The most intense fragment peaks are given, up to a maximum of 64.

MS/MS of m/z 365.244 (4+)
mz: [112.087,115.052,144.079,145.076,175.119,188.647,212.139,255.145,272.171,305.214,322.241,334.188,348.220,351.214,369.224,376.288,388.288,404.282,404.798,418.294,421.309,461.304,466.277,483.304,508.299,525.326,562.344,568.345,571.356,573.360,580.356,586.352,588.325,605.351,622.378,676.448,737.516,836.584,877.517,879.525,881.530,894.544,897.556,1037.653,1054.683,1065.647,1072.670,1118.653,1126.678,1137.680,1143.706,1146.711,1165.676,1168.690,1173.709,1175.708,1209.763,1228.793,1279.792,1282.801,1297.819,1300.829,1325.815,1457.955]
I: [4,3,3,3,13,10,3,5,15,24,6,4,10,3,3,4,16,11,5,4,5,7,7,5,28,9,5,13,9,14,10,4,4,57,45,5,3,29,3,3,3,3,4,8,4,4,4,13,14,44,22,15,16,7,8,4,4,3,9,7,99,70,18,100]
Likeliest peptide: [+304.2071]-VK[+304.2071]PPRPR
How sure: 99%
Also possible: nothing close
Modifications: a TMTpro tag on the N-terminus and a TMTpro tag on K2 | Chemical formula: C54[13C]14H118N16[15N]4O14 | Theoretical neutral mass: 1456.9487 Da | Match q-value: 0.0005 | From protein: Band 4.1-like protein 1 (Epb41l1, Q9WTP0) | Position in protein: 568-574 | Order taken from the database: P4-R5
Peak labels:
m/z 112.087: Imm-R-NH3
m/z 175.119: y1
m/z 255.145: y2-NH3
m/z 272.171: y2
m/z 305.214: intact tag
m/z 351.214: internal PPR
m/z 376.288: a1
m/z 404.282: b1
m/z 508.299: y4-NH3
m/z 525.326: y4
m/z 605.351: y5-NH3
m/z 622.378: y5
m/z 836.584: b2
m/z 1037.653: y6-NH3
m/z 1054.683: y6
m/z 1457.955: precursor

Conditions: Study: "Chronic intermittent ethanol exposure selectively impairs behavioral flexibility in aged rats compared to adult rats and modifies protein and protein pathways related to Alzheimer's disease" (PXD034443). Source species: Rattus norvegicus. Sample details: material: hippocampus; time: aged (70 weeks old at start); tmt mix: ethanol gavage and water gavage rats; fraction: 21. The sample was digested using trypsin. The instrument was Q Exactive HF.